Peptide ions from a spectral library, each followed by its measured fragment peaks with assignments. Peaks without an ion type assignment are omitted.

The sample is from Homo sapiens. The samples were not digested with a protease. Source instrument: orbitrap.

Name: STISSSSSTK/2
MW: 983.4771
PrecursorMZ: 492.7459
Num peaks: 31
74.061 4 immonium T
84.081 3 immonium K-NH3
86.097 70 immonium L/I
129.103 5 y1-H2O
130.087 2 y1-NH3
147.113 3 y1
161.093 24 a2
171.077 6 b2-H2O
173.129 4 int. IS-CO
175.072 1 int. SS
187.144 7 int. TI-CO
189.087 27 b2
197.129 2 int. TI-H2O
201.124 6 int. IS
215.139 3 int. TI
230.150 1 y2-H2O
248.161 5 y2
284.161 15 b3-H2O
302.172 2 b3
335.193 5 y3
371.195 1 b4-H2O
398.708 1 y8++
422.227 5 y4
440.222 1 y9-H2O++
509.258 8 y5
578.278 2 y6-H2O
596.289 29 y6
665.311 8 y7-H2O
683.322 100 y7
778.395 4 y8-H2O
796.404 45 y8
P(correct): 0.99

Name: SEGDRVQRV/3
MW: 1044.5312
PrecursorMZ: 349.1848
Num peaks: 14
84.045 3 immonium E-H2O
102.056 3 immonium E
112.087 2 immonium R-NH3
189.088 24 a2
217.082 8 b2
257.161 1 y2-NH3
386.726 2 y6++
402.245 4 y3
501.313 3 y4
657.418 12 y5
812.441 3 y7-NH3
829.465 100 y7
940.498 14 y8-H2O
958.509 33 y8
P(correct): 0.99

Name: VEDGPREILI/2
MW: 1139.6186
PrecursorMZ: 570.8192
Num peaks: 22
84.044 4 immonium E-H2O
86.097 100 immonium L/I
102.056 11 immonium E
132.102 34 y1
201.124 40 a2
229.119 28 b2
245.077 2 int. ED
245.186 21 y2
344.145 4 b3
440.225 3 int. GPRE
654.320 1 b6
740.465 9 y6
755.371 6 a7
783.364 50 b7
797.496 48 y7
868.453 57 a8
896.446 85 b8
912.518 56 y8
981.538 32 a9
1009.533 42 b9
1023.539 4 y9-H2O
1041.564 17 y9
P(correct): 0.99

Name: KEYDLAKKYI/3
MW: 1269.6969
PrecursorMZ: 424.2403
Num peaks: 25
102.056 11 immonium E
132.102 59 y1
136.076 100 immonium Y
240.136 21 b2-H2O
241.118 36 b2-NH3
295.165 18 y2
328.235 14 int. AKK
390.128 18 int. EYD-H2O
404.183 12 b3-NH3
408.143 15 int. EYD
491.302 21 int. AKKY
519.210 85 b4-NH3
536.237 60 b4
551.357 41 y4
622.394 79 y5
632.294 19 b5-NH3
649.321 14 b5
735.479 53 y6
848.457 29 b7
850.501 12 y7
959.518 33 b8-NH3
976.552 38 b8
1013.565 35 y8
1124.600 59 y9-H2O
1142.613 25 y9
P(correct): 0.99

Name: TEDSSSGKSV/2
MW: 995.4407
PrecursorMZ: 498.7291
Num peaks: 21
74.061 21 a1
84.045 7 immonium E-H2O
84.082 13 immonium K-NH3
118.087 4 y1
186.124 19 int. GK
203.068 4 int. DS
203.103 100 a2
205.119 8 y2
231.098 58 b2
245.079 3 int. ED
273.157 5 int. SGK
328.112 3 b3-H2O
333.214 5 y3
346.126 9 b3
360.187 3 int. SSGK
390.235 9 y4
477.267 10 y5
564.300 11 y6
651.331 19 y7
748.348 4 y8-H2O
766.358 61 y8
P(correct): 0.99